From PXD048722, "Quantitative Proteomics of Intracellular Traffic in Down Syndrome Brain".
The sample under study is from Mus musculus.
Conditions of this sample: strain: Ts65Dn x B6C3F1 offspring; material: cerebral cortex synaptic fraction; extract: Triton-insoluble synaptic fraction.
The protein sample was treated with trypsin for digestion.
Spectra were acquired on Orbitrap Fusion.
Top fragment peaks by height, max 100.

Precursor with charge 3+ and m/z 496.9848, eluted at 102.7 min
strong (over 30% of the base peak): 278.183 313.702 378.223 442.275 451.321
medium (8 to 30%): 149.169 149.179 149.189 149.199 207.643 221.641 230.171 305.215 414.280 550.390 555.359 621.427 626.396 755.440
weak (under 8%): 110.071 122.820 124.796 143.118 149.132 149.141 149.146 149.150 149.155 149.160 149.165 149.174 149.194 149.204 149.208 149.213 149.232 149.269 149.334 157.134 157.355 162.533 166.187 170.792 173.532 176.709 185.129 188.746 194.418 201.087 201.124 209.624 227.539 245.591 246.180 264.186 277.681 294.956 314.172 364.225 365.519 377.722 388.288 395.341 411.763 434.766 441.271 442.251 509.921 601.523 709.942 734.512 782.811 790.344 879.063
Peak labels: {"y1": 451.321, "y2": 550.390, "y3": 621.427, "y4": 734.512, "b1": 442.275, "b1++": 221.641, "b2": 555.359, "b2++": 278.183, "b3": 626.396, "b3++": 313.702, "b4": 755.440, "b4++": 378.223, "b5++": 434.766, "a1": 414.280, "int LA-CO": 157.134, "int LA": 185.129, "int AE": 201.087, "int LAE": 314.172, "H immonium": 110.071, "cleaved tag": 305.215}
Rank 1: [TMTpro]-HLAELAVK[TMTpro] [0.99]
Calculated mass: 1487.9321 Da | Cleavages seen: 7 of 7 | Protein match: Protein shisa-9 (Shisa9, Q9CZN4) | Location: 312-319 | Residues the ladder does not order: none